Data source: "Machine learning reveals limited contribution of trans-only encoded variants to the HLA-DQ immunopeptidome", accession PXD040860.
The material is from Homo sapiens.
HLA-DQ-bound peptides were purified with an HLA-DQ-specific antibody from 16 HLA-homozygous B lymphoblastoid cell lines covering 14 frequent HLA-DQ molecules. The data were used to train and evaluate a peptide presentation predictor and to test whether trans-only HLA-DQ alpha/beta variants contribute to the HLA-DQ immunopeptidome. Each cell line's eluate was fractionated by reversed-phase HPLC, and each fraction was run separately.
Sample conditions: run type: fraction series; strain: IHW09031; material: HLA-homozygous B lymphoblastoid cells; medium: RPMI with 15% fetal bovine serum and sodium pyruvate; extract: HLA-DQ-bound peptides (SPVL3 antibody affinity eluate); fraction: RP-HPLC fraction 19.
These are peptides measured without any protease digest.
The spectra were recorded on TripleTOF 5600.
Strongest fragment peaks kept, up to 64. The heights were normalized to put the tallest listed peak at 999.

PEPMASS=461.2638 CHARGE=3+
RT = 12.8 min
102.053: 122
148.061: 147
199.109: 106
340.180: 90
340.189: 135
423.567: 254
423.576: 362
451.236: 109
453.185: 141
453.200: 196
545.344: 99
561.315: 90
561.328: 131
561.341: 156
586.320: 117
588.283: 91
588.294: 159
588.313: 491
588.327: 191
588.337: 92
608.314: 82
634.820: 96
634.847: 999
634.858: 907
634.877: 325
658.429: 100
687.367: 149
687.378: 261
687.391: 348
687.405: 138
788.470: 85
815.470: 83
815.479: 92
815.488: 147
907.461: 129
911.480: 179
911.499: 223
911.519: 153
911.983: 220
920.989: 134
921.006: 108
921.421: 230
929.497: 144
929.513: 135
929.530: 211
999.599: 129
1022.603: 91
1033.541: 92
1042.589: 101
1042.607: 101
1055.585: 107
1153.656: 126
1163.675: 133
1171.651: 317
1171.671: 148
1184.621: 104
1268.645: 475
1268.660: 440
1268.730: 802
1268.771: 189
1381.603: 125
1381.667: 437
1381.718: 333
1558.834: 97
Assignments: {"y1 +E": 148.061, "y6": 588.313, "y7 +V": 687.378, "y8 +K": 815.470, "y9 +N": 929.513, "y10 +L": 1042.607, "y11 +E": 1171.651, "y11++": 586.320, "y12 +P": 1268.730, "y12++": 634.847, "y12+++": 423.567, "b3 +IPE": 340.189, "b11": 1163.675, "y9-H2O": 911.499, "y11-H2O": 1153.656, "immonium E": 102.053}
Peptide candidates:
1. IPELNKVARAAAE: 0.99
Formula: C60H104N18O19
Error: -2.1 ppm
Bonds covered: 9 of 12
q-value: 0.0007
Protein's organism: Homo sapiens
Measured neutral mass: 1380.770 Da
Residues whose order the peaks leave open: A8-A11